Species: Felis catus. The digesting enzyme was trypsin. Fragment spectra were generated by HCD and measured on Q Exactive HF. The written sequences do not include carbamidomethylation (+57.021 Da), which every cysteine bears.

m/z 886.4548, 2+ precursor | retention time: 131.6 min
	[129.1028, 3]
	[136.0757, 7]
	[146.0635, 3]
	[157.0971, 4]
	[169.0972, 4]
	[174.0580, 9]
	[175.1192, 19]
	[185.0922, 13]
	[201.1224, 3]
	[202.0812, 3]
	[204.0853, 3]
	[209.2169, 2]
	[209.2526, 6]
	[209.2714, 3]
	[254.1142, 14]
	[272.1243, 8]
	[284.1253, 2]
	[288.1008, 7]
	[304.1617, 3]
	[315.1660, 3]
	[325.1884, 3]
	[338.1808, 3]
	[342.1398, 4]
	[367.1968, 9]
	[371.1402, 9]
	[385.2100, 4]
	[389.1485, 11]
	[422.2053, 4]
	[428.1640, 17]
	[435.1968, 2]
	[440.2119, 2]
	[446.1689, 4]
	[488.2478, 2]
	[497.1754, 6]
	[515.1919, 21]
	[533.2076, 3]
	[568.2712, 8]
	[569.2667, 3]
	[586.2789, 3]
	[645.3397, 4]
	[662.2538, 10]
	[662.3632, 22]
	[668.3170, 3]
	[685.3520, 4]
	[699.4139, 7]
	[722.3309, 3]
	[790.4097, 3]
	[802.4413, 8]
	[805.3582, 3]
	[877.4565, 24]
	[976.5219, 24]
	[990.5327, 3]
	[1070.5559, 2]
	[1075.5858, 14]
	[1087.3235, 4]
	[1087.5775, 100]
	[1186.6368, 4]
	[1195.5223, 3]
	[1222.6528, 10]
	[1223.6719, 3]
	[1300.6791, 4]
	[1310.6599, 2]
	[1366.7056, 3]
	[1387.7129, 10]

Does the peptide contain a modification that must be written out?
No, none to report.

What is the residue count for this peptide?
18 residues.

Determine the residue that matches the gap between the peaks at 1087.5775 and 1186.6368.
The gap comes to 99.0593. The residue that fits is valine (V), residue mass 99.0684.

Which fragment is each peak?
175.1192 is y1 +R, 802.4413 is y8, 990.5327 is y10 +ST, 1087.5775 is y11 +P, 1186.6368 is y12 +V, 1300.6791 is y13 +N, 1387.7129 is y14 +S, 185.0922 is b2 +SP, 272.1243 is b3 +S, 385.2100 is b4 +L, 586.2789 is b6 +SN, 685.3520 is b7 +V, 1070.5559 is y11-NH3, 254.1142 is b3-H2O, 367.1968 is b4-H2O, 568.2712 is b6-H2O, 569.2667 is b6-NH3, 668.3170 is b7-NH3, 157.0971 is a2, 877.4565 is precursor-H2O²⁺, 169.0972 is internal PA, 201.1224 is internal SL, 202.0812 is internal SN, 315.1660 is internal LSN

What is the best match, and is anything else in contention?
SPSLSNVPSTPASTISAR
P(correct): 99%

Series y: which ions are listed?
y1, y8, y10, y11, y12, y13 and y14.

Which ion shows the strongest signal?
m/z 1087.5775 represents y11, namely the last 11 residues (PSTPASTISAR), charge 1+.

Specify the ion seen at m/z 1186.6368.
The signal at m/z 1186.6368 corresponds to y12, namely the last 12 residues (VPSTPASTISAR), charge 1+.